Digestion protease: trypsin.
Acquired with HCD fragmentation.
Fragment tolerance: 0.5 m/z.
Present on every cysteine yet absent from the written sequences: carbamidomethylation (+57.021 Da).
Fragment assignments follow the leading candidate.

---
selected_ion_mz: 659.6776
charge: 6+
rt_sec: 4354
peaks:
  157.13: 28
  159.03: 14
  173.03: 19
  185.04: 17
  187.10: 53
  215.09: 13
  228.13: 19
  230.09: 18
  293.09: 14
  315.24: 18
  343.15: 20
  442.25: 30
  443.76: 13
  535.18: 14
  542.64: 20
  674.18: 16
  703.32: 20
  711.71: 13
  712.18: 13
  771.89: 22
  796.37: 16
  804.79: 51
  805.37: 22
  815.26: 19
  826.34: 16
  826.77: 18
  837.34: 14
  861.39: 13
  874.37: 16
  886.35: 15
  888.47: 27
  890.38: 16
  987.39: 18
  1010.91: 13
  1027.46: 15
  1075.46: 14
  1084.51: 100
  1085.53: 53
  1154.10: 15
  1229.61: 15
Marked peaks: y10 = 1084.51; y10 isotope = 1085.53; y22 3+ = 804.79; y4 = 442.25; a2 = 157.13; y8 = 888.47; y10 2+ = 542.64; b8 = 815.26; y9 = 987.39; y2-H2O = 230.09; b6 2+ = 315.24; b2 = 185.04; y16 2+ = 890.38; y15 2+ = 826.34; b9 = 886.35; y20 2+ = 1075.46; y19 2+ = 1010.91; y24 3+ = 861.39; b9 2+ = 443.76
Candidate: AISNNEADAVTLDGGLVYEAGLKPNN(+0.98)LKPVVAEFHGTK
How sure: tentative, 45%
Next best: AISNNEADAVTLDGGLVYEAGLKPN(+0.98)NLKPVVAEFHGTK (tentative, 40%); other (doubtful, 15%)